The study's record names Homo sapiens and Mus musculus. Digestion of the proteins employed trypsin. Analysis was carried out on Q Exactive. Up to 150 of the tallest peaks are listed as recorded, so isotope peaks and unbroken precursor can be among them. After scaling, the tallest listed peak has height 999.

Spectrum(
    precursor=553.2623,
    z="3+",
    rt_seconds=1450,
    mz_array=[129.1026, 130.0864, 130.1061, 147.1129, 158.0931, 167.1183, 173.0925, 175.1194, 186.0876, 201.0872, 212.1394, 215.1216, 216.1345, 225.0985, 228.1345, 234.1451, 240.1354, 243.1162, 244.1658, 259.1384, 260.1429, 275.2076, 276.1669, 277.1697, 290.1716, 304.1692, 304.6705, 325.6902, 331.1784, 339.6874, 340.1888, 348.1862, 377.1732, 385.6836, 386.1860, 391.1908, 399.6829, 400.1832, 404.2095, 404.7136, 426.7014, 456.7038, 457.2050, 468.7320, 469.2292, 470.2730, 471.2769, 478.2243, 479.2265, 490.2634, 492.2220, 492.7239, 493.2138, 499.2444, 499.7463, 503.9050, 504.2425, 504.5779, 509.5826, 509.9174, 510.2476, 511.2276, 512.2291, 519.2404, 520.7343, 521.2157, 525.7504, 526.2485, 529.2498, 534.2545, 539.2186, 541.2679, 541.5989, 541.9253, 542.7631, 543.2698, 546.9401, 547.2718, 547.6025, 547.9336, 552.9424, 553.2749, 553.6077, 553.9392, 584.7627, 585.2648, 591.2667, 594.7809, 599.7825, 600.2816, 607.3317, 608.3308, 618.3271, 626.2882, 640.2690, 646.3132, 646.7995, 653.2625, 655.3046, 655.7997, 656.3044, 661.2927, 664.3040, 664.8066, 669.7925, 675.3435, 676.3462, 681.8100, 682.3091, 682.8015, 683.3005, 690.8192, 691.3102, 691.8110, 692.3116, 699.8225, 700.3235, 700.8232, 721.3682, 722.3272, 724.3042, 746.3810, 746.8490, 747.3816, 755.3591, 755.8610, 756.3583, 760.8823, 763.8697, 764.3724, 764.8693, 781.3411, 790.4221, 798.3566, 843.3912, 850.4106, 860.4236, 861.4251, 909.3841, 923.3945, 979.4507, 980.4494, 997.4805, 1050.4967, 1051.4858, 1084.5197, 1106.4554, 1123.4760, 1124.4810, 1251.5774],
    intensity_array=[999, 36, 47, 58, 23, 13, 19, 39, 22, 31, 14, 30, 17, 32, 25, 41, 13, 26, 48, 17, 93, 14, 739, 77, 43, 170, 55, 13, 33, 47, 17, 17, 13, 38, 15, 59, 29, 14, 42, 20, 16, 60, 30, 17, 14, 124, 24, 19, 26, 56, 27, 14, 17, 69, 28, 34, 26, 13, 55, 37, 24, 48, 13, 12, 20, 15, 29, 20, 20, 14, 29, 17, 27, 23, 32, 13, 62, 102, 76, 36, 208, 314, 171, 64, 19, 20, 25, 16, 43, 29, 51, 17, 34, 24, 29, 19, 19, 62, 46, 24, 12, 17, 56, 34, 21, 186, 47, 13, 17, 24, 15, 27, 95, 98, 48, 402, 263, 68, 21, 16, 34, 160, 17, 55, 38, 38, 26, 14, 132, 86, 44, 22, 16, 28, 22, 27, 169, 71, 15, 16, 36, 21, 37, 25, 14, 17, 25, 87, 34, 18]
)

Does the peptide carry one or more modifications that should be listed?
No modification to report.

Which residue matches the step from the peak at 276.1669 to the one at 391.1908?
It works out to 115.0239, which fits aspartate (D) (residue mass 115.0269).

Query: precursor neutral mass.
From (m/z − 1.00728) × 3 we get 1656.765 Da.

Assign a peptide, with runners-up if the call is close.
MKAENSHNAGQVDTR (near certain)

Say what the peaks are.
158.0931 y(1)-NH3, 173.0925 AE-CO internal, 175.1194 y(1), 186.0876 NA internal, 201.0872 AE internal, 225.0985 SH internal, 228.1345 QV internal, 243.1162 b(2)-NH3, 259.1384 y(2)-NH3, 260.1429 b(2), 276.1669 y(2), 277.1697 y(2) isotope, 331.1784 b(3), 391.1908 y(3), 399.6829 b(7)++, 400.1832 GQVD internal, 456.7038 b(8)++, 457.2050 b(8)++ isotope, 490.2634 y(4), 492.2220 b(9)++, 492.7239 b(9)++ isotope, 499.2444 y(9)++, 499.7463 y(9)++ isotope, 509.5826 y(14)+++, 509.9174 y(14)+++ isotope, 510.2476 y(14)+++ 2nd isotope, 520.7343 b(10)++, 542.7631 y(10)++, 543.2698 y(10)++ isotope, 584.7627 b(11)++, 585.2648 b(11)++ isotope, 591.2667 y(11)-NH3++, 599.7825 y(11)++, 600.2816 y(11)++ isotope, 618.3271 y(5), 655.3046 y(12)-H2O++, 661.2927 b(6), 664.3040 y(12)++, 664.8066 y(12)++ isotope, 675.3435 y(6), 676.3462 y(6) isotope, 682.8015 b(13)-H2O++, 683.3005 b(13)-H2O++ isotope, 690.8192 y(13)-H2O++, 691.3102 y(13)-NH3++, 691.8110 b(13)++, 692.3116 b(13)++ isotope, 699.8225 y(13)++, 700.3235 y(13)++ isotope, 700.8232 y(13)++ 2nd isotope, 746.3810 y(7), 747.3816 y(7) isotope, 755.3591 y(14)-NH3++, 755.8610 y(14)-NH3++ isotope, 756.3583 y(14)-NH3++ 2nd isotope, 763.8697 y(14)++, 764.3724 y(14)++ isotope, 764.8693 y(14)++ 2nd isotope, 798.3566 b(7), 843.3912 y(8)-NH3, 860.4236 y(8), 861.4251 y(8) isotope, 997.4805 y(9), 1084.5197 y(10)
Likely also present: RVVDHAEENKMNSK [z=3] - 147.1129 y(1), 234.1451 y(2), 348.1862 y(3), 470.2730 b(4), 479.2265 y(4), 607.3317 b(5), 721.3682 y(6), 850.4106 y(7), 979.4507 y(8), 1050.4967 b(9)